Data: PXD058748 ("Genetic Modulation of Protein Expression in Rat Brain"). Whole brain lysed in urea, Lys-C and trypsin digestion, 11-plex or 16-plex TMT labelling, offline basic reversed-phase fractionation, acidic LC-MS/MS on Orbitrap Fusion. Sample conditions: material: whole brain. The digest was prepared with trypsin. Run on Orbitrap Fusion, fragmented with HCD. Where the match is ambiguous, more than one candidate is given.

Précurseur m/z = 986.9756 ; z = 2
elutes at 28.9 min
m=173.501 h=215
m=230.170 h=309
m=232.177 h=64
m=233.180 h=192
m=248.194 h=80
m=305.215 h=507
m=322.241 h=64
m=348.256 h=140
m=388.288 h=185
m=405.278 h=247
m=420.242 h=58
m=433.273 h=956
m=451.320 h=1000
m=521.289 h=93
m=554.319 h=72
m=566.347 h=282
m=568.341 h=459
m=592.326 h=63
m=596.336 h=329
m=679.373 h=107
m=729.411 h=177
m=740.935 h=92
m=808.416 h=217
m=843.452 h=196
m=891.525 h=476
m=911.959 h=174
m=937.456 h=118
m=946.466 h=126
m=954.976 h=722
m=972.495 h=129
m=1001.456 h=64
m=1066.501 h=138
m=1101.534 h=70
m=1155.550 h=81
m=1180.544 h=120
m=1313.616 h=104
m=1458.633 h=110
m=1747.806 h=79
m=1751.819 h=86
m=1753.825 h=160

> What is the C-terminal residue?
Lysine, written K.

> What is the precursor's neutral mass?
The expression (m/z − 1.00728) × 2 evaluates to 1971.937 Da.

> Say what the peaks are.
305.215: intact tag, 405.278: a1+, 433.273: b1+, 451.320: y1+, 566.347: y2+, 568.341: a2+, 596.336: b2+, 679.373: b3-CH4SO+, 729.411: y3+, 808.416: b4-CH4SO+, 843.452: y4+, 937.456: b5-CH4SO+, 954.976: p-CH4SO++, 972.495: y5+, 1001.456: b5+, 1066.501: b6-CH4SO+, 1101.534: y6+, 1180.544: b7-CH4SO+, 1313.616: y8-CH4SO+, 1458.633: b9-CH4SO+

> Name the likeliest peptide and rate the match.
[+304.2071]-QYM[+15.9949]EEENYDK[+304.2071] (0.99)

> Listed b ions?
b1, b2 and b5.

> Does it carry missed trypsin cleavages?
None were missed.